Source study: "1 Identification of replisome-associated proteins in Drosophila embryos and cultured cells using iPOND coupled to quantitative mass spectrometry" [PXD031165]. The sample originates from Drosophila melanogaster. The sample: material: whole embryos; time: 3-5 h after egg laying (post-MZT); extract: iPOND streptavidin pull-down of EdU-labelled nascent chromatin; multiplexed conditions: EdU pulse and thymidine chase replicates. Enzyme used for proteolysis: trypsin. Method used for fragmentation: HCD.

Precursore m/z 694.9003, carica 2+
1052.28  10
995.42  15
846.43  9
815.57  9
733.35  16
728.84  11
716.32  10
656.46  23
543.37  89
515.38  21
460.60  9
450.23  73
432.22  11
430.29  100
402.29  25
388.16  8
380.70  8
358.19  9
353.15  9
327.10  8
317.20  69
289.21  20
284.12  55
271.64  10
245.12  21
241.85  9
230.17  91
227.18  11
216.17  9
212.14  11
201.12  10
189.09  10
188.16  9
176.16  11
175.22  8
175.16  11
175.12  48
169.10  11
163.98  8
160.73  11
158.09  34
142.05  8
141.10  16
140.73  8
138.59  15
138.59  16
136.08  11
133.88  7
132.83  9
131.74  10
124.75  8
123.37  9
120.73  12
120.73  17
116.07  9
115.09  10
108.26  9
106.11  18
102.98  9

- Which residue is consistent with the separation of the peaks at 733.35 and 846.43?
  The match is leucine or isoleucine (L/I): gap 113.08, residue mass 113.08.

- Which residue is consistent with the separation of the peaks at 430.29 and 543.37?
  Gap of 113.08 observed, consistent with residue mass 113.08 for leucine or isoleucine (L/I).

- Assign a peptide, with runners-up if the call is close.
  {"(tmt)-SLLIPADSTSR": "confident"}

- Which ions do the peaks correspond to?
    141.10 internal-PA-28
  158.09 y1-17
  169.10 internal-PA
  175.12 y1
  189.09 internal-ST
  227.18 internal-LL
  230.17 tag ion
  245.12 y2-17
  284.12 internal-PAD
  289.21 a1
  317.20 b1
  402.29 a2
  430.29 b2
  432.22 y4-18
  450.23 y4
  515.38 a3
  543.37 b3
  656.46 b4
  716.32 y7-17
  733.35 y7
  846.43 y8